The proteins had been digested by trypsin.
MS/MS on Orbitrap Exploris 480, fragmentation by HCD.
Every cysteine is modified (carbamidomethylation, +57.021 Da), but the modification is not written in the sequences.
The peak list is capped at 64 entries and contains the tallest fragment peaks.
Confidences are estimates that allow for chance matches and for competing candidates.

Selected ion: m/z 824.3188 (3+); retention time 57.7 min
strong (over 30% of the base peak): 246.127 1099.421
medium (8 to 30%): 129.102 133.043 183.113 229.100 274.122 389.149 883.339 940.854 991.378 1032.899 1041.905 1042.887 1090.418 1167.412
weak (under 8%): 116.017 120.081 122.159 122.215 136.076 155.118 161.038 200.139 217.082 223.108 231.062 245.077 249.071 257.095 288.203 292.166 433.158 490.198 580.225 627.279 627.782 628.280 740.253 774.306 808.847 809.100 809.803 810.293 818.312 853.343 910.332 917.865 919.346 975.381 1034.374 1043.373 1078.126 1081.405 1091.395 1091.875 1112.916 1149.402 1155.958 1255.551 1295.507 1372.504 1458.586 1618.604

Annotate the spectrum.
246.127 (a2); 1099.421 (y18^2+); 1167.412 (y10); 133.043 (a1); 274.122 (b2); 1041.905 (y17^2+); 389.149 (b3); 991.378 (y16^2+); 883.339 (y14^2+); 1032.899 (y17-H2O^2+); 1090.418 (y18-H2O^2+); 940.854 (y15^2+); 818.312 (p-H2O^3+); 136.076 (Imm-Y); 1155.958 (y19^2+); 217.082 (internal DT); 1295.507 (y11); 853.343 (b7); 249.071 (y2); 809.803 (y13^2+); 1149.402 (y10-H2O); 1458.586 (y12); 433.158 (internal DTTD); 231.062 (y2-H2O); 245.077 (internal DE); 292.166 (internal YK); 120.081 (Imm-F); 910.332 (y8); 490.198 (b4); 1618.604 (y13)

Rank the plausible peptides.
CLDTTDFCYKPCKSSDEDDD 99%

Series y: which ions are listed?
y2, y8, y10, y11, y12, y13, y14, y15, y16, y17, y18 and y19.

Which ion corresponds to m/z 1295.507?
You are looking at y11 at m/z 1295.507, which corresponds to the last 11 residues (KPCKSSDEDDD), charge 1+.

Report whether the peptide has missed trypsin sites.
Uncut after K13; total 1.

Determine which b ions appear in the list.
b2, b3, b4 and b7.